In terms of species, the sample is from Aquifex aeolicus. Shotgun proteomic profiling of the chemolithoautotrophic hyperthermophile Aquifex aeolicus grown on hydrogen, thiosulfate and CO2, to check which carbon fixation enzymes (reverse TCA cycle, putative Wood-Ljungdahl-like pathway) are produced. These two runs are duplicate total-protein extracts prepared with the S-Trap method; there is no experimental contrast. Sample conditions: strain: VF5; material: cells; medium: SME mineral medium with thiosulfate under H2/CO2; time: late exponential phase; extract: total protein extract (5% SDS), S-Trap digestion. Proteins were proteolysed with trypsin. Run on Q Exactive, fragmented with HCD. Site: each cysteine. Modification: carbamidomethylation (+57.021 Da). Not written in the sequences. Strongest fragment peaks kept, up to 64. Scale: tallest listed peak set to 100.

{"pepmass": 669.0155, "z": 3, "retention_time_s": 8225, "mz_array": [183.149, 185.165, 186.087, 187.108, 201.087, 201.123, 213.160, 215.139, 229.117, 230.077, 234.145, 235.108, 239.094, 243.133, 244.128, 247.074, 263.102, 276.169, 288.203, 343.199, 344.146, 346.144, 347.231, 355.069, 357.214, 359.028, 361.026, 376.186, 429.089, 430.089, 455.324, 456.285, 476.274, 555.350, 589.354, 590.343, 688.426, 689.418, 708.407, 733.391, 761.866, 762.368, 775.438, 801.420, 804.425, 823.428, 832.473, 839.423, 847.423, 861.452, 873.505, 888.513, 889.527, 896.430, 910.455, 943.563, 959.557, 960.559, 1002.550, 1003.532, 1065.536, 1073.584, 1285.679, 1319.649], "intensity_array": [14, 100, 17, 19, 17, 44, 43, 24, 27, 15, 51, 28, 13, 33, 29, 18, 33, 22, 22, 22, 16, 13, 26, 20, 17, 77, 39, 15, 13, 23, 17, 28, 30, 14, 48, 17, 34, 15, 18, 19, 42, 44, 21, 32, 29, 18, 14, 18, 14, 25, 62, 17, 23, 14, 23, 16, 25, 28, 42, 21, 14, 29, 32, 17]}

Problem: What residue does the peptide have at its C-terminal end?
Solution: Lysine, written K.

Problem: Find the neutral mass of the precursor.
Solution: That works out to 2004.025 Da: (m/z − 1.00728) × 3.

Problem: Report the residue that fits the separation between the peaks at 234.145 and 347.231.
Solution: With a residue mass of 113.084, leucine or isoleucine (L/I) matches the gap of 113.086.

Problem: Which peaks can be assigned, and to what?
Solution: a2 at 185.165, b2 at 213.160, y2 at 234.145, int. VSG at 244.128, int. VSGV at 343.199, int. VMD at 346.144, y3 at 347.231, b4 at 357.214, b5 at 456.285, y4 at 476.274, b6 at 555.350, y5 at 589.354, y6 at 688.426, b8 at 801.420, y8 at 873.505, y9 at 1002.550, y10 at 1073.584, y12 at 1319.649

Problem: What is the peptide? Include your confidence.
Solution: LVSGVVMDMAEGQVLEISK (very high)

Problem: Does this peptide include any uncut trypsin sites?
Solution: No, none.

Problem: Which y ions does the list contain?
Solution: y2, y3, y4, y5, y6, y8, y9, y10 and y12.

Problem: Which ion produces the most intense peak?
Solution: m/z 185.165 is due to a2, that is, the first 2 residues (LV), charge 1+, minus CO.

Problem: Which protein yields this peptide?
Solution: Octoprenyl-diphosphate synthase (ispB, O67044), residues 124 to 142.